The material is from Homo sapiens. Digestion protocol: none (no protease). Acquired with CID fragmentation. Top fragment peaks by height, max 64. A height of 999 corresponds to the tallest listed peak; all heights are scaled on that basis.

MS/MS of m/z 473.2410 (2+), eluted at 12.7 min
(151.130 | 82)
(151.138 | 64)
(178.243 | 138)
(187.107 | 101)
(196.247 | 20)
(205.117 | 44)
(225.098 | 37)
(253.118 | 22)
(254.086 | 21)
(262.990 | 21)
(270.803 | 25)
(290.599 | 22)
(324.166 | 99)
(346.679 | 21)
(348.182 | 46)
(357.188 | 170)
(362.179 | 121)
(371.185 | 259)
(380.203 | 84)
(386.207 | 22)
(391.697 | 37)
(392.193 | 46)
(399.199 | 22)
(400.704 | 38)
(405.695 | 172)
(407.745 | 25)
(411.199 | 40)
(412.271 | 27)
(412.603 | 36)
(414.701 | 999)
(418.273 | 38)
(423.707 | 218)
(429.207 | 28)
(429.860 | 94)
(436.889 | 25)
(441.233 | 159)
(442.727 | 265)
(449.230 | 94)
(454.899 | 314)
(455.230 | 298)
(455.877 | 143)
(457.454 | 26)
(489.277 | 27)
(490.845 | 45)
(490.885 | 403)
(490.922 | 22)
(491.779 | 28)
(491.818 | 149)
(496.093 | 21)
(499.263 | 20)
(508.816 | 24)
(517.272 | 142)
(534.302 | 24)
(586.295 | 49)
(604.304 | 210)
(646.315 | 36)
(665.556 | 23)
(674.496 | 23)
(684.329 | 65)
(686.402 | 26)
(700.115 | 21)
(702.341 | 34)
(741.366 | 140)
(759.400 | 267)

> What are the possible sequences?
1) SRSSVSHSV, probability 99%

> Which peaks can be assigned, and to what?
y2-18 187.107, y2 205.117, y3-18 324.166, b7-18^2+ 362.179, b7^2+ 371.185, b8-18^2+ 405.695, y4-18 411.199, b8^2+ 414.701, y4 429.207, a5 489.277, b5-18 499.263, b5 517.272, b6-18 586.295, b6 604.304, y7-18 684.329, y7 702.341, b7 741.366